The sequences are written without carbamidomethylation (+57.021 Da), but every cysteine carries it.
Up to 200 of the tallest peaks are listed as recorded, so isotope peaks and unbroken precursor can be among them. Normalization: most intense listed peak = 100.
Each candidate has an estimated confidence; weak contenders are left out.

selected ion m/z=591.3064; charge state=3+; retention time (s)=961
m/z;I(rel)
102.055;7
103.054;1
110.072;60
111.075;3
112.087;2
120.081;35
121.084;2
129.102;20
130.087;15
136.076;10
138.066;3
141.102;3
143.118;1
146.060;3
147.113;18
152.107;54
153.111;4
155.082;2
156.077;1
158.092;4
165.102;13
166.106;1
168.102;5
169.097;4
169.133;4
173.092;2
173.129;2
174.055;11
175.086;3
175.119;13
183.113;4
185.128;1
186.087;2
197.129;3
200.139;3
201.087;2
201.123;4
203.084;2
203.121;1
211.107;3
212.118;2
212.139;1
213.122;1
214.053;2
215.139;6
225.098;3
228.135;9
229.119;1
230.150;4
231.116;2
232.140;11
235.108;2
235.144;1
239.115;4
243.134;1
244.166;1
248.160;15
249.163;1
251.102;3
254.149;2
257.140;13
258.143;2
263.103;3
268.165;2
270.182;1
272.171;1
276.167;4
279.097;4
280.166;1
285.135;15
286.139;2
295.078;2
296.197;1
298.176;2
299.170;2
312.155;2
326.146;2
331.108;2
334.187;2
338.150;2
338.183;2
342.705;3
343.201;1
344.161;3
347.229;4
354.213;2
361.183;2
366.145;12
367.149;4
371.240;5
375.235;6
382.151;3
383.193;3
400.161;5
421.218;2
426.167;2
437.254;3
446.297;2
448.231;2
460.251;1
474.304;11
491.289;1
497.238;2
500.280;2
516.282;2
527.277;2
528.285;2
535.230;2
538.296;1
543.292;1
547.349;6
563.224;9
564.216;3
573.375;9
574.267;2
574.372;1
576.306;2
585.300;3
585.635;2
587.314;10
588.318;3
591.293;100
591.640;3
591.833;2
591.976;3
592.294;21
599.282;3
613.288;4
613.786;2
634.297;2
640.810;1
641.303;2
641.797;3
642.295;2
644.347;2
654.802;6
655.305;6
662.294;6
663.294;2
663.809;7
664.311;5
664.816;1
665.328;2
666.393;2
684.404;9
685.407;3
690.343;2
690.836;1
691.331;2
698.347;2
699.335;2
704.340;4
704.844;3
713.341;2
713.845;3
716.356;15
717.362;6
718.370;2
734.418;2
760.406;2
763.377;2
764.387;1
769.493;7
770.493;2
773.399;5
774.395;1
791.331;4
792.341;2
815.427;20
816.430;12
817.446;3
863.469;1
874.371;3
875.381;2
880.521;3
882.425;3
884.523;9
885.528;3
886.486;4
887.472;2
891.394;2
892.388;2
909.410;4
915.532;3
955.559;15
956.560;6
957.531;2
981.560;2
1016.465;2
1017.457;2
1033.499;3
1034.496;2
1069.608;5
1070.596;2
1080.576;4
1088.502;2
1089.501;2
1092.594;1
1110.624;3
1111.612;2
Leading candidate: HFDYVETK[+68.0262]HTVVTK 0.99
Mods: crotonylation on K8 | Molecular formula: C82H122N20O24 | Calculated mass: 1770.8941 Da | Share of listed intensity explained: 39% | Taxon: Escherichia coli | Neutral mass: 1770.897 Da | Residues whose order the peaks leave open: H1-F2
Explained peaks: 110.07 (imm(H)) | 120.08 (imm(F)) | 129.10 (y1-H2O) | 147.11 (y1) | 130.09 (y1-NH3) | 248.16 (y2) | 285.14 (b2) | 257.14 (a2) | 136.08 (imm(Y)) | 563.22 (b4) | 684.40 (y6) | 663.81 (b10^2+) | 102.06 (imm(E)) | 662.29 (b5) | 654.80 (b10-H2O^2+) | 547.35 (y5) | 215.14 (y4-NH3^2+) | 655.31 (b10-H2O^2+ 13C) | 664.31 (b10^2+ 13C) | 400.16 (b3) | 230.15 (y2-H2O) | 201.12 (internal TV) | 613.29 (b9^2+) | 347.23 (y3) | 791.33 (b6) | 279.10 (internal DY) | 239.12 (internal HT) | 183.11 (internal TV-H2O) | 704.34 (b11-H2O^2+) | 251.10 (internal DY-CO) | 382.15 (b3-H2O) | 1110.62 (y9) | 437.25 (internal HTVV) | 211.11 (internal VE-H2O) | 685.41 (y6 13C) | 342.71 (y6^2+) | 874.37 (b7-H2O) | 704.84 (b11-H2O^2+ 13C) | 111.08 (imm(H) 13C) | 263.10 (internal FD) | 585.30 (prec-H2O^3+) | 713.85 (b11^2+ 13C) | 880.52 (y7) | 666.39 (y6-H2O) | 426.17 (internal FDY) | 121.08 (imm(F) 13C) | 1088.50 (b8) | 446.30 (y4) | 613.79 (b9^2+ 13C) | 535.23 (a4) | 663.29 (b5 13C) | 173.13 (internal TV-CO) | 713.34 (b11^2+) | 286.14 (b2 13C) | 875.38 (b7-H2O 13C) | 1089.50 (b8 13C) | 338.18 (internal HTV) | 235.11 (internal FD-CO) | 334.19 (internal K[+68.0262]H) | 298.18 (internal TK[+68.0262]) | 258.14 (a2 13C) | 634.30 (a5) | 585.64 (prec-H2O^3+ 13C) | 280.17 (internal TK[+68.0262]-H2O) | 270.18 (internal TK[+68.0262]-CO) | 229.12 (internal VE) | 664.82 (b10^2+ 13C2) | 249.16 (y2 13C) | 491.29 (y8^2+)

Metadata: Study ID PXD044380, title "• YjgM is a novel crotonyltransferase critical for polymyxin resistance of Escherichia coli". The sample analysed here came from Escherichia coli. The study asks whether lysine crotonylation occurs in Escherichia coli and how the crotonyltransferase YjgM affects polymyxin resistance through crotonylation of PmrA. Crotonylated peptides were enriched from whole-cell protein digests and analysed by LC-MS/MS. Only one wild-type run is deposited here. Sample details: material: whole-cell protein; genotype: wild type; extract: crotonyl-lysine peptide enrichment. The protease used was trypsin. Acquired on Q Exactive with HCD.